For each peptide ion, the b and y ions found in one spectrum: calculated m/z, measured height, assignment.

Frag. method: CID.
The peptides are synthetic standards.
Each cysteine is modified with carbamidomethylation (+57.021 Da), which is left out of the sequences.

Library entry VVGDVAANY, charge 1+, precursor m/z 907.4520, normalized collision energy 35
296.12	4	y2
367.16	3	y3
371.19	12	b4
438.20	12	y4
470.26	15	b5
537.27	9	y5
541.30	32	b6
612.34	65	b7
652.29	2	y6
709.32	100	y7
726.38	65	b8
808.38	2	y8

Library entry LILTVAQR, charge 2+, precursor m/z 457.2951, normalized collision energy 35
175.12	2	y1
227.18	37	b2
303.18	5	y2
340.26	13	b3
344.21	10	y6²⁺
374.21	26	y3
441.31	7	b4
473.28	13	y4
540.38	9	b5
574.33	32	y5
611.41	2	b6
687.41	100	y6
739.47	2	b7

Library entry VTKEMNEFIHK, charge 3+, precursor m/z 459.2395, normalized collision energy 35
147.11	4	y1
201.12	13	b2
229.63	2	b4²⁺
272.67	7	y4²⁺
284.17	5	y2
329.22	2	b3
337.19	2	y5²⁺
352.18	2	b6²⁺
394.21	4	y6²⁺
397.26	14	y3
416.70	5	b7²⁺
490.23	2	b8²⁺
524.25	8	y8²⁺
544.32	16	y4
546.77	1	b9²⁺
588.30	87	y9²⁺
589.30	11	b5
615.30	16	b10²⁺
638.82	100	y10²⁺
673.37	6	y5
703.34	2	b6
787.41	3	y6
832.39	4	b7
1047.49	3	y8

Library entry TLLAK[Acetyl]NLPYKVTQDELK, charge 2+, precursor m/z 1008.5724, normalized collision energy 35
328.22	2	b3
389.24	5	y3
399.26	2	b4
504.27	5	y4
569.37	4	b5
592.86	1	b10²⁺
610.83	1	y10²⁺
632.33	3	y5
667.37	4	y11²⁺
683.41	6	b6
692.91	1	b12²⁺
724.39	1	y12²⁺
733.37	24	y6
796.49	19	b7
809.45	12	y13²⁺
814.46	6	b14²⁺
832.44	17	y7
844.96	24	y14²⁺
878.98	2	b15²⁺
893.55	3	b8
901.51	31	y15²⁺
935.52	4	b16²⁺
958.05	3	y16²⁺
960.54	10	y8
1056.61	3	b9
1123.60	4	y9
1184.70	3	b10
1220.65	100	y10
1283.77	15	b11
1333.74	18	y11
1384.82	5	b12
1447.78	23	y12
1512.88	4	b13
1617.88	5	y13
1627.91	10	b14
1688.92	3	y14
1756.95	7	b15
1870.03	2	b16

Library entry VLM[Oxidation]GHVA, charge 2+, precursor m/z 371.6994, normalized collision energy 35
189.12	2	y2
213.16	33	b2
265.62	3	y5²⁺
322.17	25	y6²⁺
326.18	2	y3
327.18	16	b6²⁺
360.20	12	b3
383.20	18	y4
530.24	100	y5
554.28	6	b5
643.32	10	y6

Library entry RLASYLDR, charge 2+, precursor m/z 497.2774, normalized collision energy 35
175.12	50	y1
352.71	8	b6²⁺
362.68	11	y6²⁺
428.26	3	b4
591.32	14	b5
653.33	6	y5
704.41	19	b6
724.36	17	y6
819.44	100	b7
837.45	22	y7

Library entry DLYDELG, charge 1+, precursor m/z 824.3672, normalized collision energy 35
392.18	2	b3
433.19	1	y4
507.21	2	b4
596.26	3	y5
636.25	27	b5
749.34	100	b6

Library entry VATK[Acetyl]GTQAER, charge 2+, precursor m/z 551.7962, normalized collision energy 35
171.11	2	b2
175.12	3	y1
272.16	8	b3
304.16	6	y2
375.20	10	y3
416.22	4	y7²⁺
442.27	8	b4
466.74	100	y8²⁺
499.29	3	b5
502.26	10	y9²⁺
503.26	7	y4
600.34	2	b6
604.30	9	y5
661.33	48	y6
728.39	4	b7
799.43	2	b8
831.43	12	y7
928.47	6	b9
932.48	12	y8

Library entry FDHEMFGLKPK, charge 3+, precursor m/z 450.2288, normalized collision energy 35
147.11	3	y1
243.18	7	y4²⁺
244.17	17	y2
263.10	18	b2
271.69	21	y5²⁺
330.63	7	b5²⁺
345.22	21	y6²⁺
372.26	24	y3
400.16	8	b3
404.16	9	b6²⁺
410.74	11	y7²⁺
432.67	19	b7²⁺
475.26	22	y8²⁺
485.34	20	y4
489.21	2	b8²⁺
529.20	13	b4
542.37	100	y5
543.79	100	y9²⁺
553.26	6	b9²⁺
601.31	53	y10²⁺
660.24	39	b5
689.43	24	y6
807.31	9	b6
820.47	4	y7
864.33	7	b7
949.52	2	y8
977.42	7	b8
1105.51	1	b9